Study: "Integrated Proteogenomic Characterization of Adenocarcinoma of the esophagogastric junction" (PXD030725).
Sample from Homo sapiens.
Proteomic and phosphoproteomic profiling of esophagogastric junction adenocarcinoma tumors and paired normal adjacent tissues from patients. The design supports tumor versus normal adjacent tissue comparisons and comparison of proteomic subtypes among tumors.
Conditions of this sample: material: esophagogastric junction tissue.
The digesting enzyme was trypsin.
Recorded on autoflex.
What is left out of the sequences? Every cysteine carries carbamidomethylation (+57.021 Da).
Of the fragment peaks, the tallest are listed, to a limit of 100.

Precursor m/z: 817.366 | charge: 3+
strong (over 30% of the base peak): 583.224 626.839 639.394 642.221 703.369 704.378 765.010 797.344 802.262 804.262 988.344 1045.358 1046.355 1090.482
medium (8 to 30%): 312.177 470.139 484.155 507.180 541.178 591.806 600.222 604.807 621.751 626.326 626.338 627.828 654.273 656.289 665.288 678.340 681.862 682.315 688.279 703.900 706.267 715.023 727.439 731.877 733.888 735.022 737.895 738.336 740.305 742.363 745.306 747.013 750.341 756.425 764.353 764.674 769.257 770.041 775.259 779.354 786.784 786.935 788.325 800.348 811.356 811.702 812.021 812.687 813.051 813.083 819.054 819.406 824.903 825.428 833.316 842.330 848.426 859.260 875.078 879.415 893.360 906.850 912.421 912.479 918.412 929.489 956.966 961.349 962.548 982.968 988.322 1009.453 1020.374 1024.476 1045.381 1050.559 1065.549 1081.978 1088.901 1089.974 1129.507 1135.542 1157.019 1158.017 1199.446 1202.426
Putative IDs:
1. HGCDATCWGPGPGGCLQTLLHR 99%
Theoretical neutral mass: 2449.0838 Da; Intensity explained: 25%; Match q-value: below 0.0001; Protein: Rabankyrin-5 (ANKFY1, Q9P2R3); Organism: Homo sapiens; Precursor neutral mass: 2449.076 Da; Residues whose order the peaks leave open: G2-D4, P10-G11, P12-L16, T18-L20, H21-R22
Peak annotations:
312.177,y2
470.139,b4
541.178,b5
600.222,b11++
626.338,y11++
639.394,y5
642.221,b6
703.369,y13++
731.877,y14++
802.262,b7
811.356,prec-H2O+++
811.702,prec-NH3+++
833.316,b16-H2O++
842.330,b16++
988.344,b8
1045.358,b9
1046.355,b9 13C
1129.507,b21-H2O++
1157.019,y21++
1199.446,b11